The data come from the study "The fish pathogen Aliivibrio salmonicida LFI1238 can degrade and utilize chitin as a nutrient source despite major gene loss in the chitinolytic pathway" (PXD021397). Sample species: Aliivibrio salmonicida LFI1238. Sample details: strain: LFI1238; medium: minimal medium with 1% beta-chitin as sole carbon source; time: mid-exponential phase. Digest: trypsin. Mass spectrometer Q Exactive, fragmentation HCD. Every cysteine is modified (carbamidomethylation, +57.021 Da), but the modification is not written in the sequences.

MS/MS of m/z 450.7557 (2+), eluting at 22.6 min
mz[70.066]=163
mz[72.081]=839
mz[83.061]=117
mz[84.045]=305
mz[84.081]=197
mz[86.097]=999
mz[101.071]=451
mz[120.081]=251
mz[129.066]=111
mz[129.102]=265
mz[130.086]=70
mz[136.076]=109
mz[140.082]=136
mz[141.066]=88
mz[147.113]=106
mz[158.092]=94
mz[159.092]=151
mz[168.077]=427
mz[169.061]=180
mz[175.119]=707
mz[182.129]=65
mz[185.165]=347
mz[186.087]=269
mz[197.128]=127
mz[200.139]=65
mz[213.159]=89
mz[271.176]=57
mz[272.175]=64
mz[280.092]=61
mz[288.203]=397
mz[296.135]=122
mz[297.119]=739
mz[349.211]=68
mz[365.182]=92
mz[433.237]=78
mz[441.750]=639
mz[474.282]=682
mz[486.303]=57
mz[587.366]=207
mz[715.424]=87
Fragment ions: imm(Q-17) 84.045 | imm(L/I) 86.097 | a1 101.071 | a2 158.092 | imm(W) 159.092 | b2-18 168.077 | b2-17 169.061 | y1 175.119 | b2 186.087 | y2-17 271.176 | y2 288.203 | b3-18 296.135 | b3-17 297.119 | p-18^2 441.750 | y3 474.282 | y4 587.366 | y5 715.424
Potential peptides:
  QGQIWIR (confidence 99%)
Chemical formula: C41H65N13O10; Backbone bonds with an ion: 5 of 6; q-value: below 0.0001; Protein match: Large ribosomal subunit protein uL16 (rplP, B6EPT2); Order not fixed by the main ion series: Q1-G2